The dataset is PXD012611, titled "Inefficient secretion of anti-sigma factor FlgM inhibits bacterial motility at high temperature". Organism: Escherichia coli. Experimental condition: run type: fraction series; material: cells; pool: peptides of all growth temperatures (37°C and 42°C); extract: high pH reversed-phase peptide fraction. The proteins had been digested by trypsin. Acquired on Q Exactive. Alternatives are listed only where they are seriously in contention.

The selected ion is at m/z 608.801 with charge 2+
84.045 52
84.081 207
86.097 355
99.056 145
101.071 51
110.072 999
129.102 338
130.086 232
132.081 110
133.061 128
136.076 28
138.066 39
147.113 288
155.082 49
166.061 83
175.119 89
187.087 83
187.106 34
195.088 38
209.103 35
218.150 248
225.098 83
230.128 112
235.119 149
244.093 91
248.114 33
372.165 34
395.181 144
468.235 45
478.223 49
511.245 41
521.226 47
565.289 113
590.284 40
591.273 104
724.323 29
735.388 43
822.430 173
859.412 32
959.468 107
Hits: {"AWHSSSETIAK": "99%"}
Molecular formula: C53H81N15O18; Share of listed intensity explained: 66%; Bonds covered: 5 of 10; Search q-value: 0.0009; Source protein: Alkyl hydroperoxide reductase C (ahpC, P0AE10); Position in protein: 81-91; Species: Escherichia coli; Observed mass: 1215.587 Da
Ion assignments: 147.113 [y1+], 218.150 [y2+], 735.388 [y7+], 822.430 [y8+], 959.468 [y9+], 395.181 [b3+], 129.102 [y1-H2O+], 130.086 [y1-NH3+], 230.128 [a2+], 225.098 [int HS], 84.045 [Imm-E-H2O], 84.081 [Imm-K-NH3], 86.097 [Imm-L/I], 110.072 [Imm-H]